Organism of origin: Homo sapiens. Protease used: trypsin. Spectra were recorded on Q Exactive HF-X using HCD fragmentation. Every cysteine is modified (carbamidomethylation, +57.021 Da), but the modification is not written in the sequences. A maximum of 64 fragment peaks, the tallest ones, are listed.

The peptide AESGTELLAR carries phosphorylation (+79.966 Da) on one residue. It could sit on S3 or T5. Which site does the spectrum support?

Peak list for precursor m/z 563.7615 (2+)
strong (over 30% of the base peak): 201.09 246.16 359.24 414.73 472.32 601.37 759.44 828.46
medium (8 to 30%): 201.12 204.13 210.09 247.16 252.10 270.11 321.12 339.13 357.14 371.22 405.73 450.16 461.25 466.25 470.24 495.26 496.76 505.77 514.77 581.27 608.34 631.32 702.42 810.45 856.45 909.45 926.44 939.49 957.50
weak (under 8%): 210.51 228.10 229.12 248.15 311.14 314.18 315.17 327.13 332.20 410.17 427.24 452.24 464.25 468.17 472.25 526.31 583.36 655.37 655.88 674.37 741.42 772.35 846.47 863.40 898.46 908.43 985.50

S3 accounts for y6 at 702.42 and y7 at 759.44, which T5 cannot do. Localized to S3: AES[Phospho]GTELLAR.

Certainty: 99%
Peak identities: {"201.09": "b2", "246.16": "y2", "270.11": "b3-98", "327.13": "b4-98", "359.24": "y3", "371.22": "y7-18(2+)", "414.73": "y8-98(2+)", "472.32": "y4", "514.77": "p-98(2+)", "583.36": "y5-18", "601.37": "y5", "702.42": "y6", "741.42": "y7-18", "759.44": "y7", "828.46": "y8-98", "908.43": "y8-18", "926.44": "y8", "957.50": "y9-98"}